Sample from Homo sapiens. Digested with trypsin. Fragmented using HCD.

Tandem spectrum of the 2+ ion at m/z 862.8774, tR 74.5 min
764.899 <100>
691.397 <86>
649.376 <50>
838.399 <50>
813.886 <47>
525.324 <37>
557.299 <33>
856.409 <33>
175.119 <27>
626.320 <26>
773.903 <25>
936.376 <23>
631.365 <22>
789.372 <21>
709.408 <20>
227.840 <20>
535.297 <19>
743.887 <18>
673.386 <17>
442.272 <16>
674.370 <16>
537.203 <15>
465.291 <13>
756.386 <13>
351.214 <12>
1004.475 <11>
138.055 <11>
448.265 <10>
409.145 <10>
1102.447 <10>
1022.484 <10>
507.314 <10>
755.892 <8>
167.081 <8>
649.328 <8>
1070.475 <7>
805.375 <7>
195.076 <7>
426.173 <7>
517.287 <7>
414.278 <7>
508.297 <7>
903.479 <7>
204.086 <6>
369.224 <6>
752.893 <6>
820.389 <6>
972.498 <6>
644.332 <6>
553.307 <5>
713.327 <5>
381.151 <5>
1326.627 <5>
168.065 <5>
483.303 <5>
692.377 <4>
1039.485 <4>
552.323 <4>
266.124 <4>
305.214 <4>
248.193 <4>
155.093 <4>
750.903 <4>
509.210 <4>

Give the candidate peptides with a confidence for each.
[+304.2071]-HDS[+79.9663]PDPS[+79.9663]PPRR
Match confidence: firm, 99%

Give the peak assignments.
175.12	y1
305.21	intact tag
351.21	int(PPR)
414.28	a1
442.27	b1
507.31	y4-18
508.30	y4-17
525.32	y4
557.30	b2
626.32	b3-98
691.40	y6-98
789.37	y6
813.89	prec-98^2
838.40	b5-98
903.48	y8-98
936.38	b5
1070.48	y9-98
1102.45	b7-98

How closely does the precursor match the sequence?
The error is -0.1 ppm, given a calculated m/z of 862.8775.